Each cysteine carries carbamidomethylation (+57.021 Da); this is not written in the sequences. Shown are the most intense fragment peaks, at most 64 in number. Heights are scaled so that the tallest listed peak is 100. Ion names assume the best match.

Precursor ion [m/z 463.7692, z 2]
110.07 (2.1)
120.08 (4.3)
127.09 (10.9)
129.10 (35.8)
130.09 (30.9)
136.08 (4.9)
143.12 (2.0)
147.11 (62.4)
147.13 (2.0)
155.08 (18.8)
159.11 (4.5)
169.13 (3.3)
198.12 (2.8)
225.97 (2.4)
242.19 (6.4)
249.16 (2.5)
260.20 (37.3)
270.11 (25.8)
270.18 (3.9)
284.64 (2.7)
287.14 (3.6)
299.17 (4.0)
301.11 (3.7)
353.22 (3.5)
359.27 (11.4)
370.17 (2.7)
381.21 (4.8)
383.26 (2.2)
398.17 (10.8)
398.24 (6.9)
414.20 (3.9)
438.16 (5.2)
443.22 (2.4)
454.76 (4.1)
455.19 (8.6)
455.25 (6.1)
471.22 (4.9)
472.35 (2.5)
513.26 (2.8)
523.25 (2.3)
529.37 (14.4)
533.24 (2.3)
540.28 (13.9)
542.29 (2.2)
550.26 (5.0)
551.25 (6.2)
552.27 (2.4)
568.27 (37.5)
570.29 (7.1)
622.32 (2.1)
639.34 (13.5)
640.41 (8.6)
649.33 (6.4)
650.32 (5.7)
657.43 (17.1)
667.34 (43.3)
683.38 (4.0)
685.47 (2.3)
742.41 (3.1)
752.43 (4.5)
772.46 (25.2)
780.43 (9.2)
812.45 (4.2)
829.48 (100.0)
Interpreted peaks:
y1 +K: 147.11
y2 +L: 260.20
y3 +V: 359.27
y4 +L: 472.35
y5 +G: 529.37
y6 +Q: 657.43
y7 +D: 772.46
y8 +G: 829.48
b2 +PG: 155.08
b3 +D: 270.11
b4 +Q: 398.17
b5 +G: 455.19
b6 +L: 568.27
b7 +V: 667.34
b8 +L: 780.43
y1-H2O: 129.10
y1-NH3: 130.09
y2-H2O: 242.19
y8-NH3: 812.45
b5-NH3: 438.16
b6-H2O: 550.26
b6-NH3: 551.25
b7-H2O: 649.33
b7-NH3: 650.32
a2: 127.09
a4: 370.17
a6: 540.28
a7: 639.34
a8: 752.43
precursor-H2O++: 454.76
precursor-NH3++: 455.25
int GLV: 270.18
int QGL: 299.17
int GDQ: 301.11
int GLVL: 383.26
int QGLV: 398.24
int DQGL: 414.20
Best hit: PGDQGLVLK (99%)
Mods: none
Mass error: +0.6 ppm
Specificity: one end was not made by the enzyme

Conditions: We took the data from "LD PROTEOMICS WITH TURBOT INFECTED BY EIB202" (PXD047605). The sample is from Scophthalmus maximus. Conditions of this sample: material: liver lipid droplets; time: 48 hours post-injection; treatment: PBS injection (control). Protein cleavage by trypsin. Instrument = Q Exactive HF; fragmentation = HCD.